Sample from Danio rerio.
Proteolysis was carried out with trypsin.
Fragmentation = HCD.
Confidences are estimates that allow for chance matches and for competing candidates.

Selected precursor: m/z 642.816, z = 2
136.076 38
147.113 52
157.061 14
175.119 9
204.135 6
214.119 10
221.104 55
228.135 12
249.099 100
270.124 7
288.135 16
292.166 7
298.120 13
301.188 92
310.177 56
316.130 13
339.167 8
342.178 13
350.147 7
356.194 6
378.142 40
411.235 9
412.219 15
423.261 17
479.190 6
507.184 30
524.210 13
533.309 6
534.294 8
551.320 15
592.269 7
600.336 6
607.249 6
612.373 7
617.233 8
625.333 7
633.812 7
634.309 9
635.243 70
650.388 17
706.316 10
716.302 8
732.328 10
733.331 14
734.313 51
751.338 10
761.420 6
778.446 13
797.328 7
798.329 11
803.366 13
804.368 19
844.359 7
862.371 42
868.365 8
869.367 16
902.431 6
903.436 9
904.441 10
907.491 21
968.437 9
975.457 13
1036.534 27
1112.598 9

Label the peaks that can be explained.
136.08 imm Y; 147.11 y1; 221.10 a2; 228.14 internal QV; 249.10 b2; 292.17 y2-H2O; 310.18 y2; 350.15 a3; 356.19 internal QVQ; 378.14 b3; 423.26 y3; 479.19 a4; 507.18 b4; 524.21 internal HEEQ; 533.31 y4-H2O; 534.29 y4-NH3; 551.32 y4; 607.25 a5; 617.23 b5-H2O; 633.81 parent-H2O++; 634.31 parent-NH3++; 635.24 b5; 650.39 y5; 706.32 a6; 716.30 b6-H2O; 734.31 b6; 761.42 y6-NH3; 778.45 y6; 844.36 b7-H2O; 862.37 b7; 907.49 y7; 975.46 b8; 1036.53 y8

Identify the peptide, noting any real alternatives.
(-17.03)-QHEEQVQIYK
Posterior probability: 99%

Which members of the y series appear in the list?
y1, y2, y3, y4, y5, y6, y7 and y8.

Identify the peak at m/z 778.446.
The signal at m/z 778.446 is annotated y6: the last 6 residues (QVQIYK), charge 1+.

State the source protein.
Lamin-B2 (lmnb2, B3DFN3), residues 246 to 255.

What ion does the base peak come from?
The peak at m/z 249.099 is assigned to b2, which represents the first 2 residues (QH), charge 1+.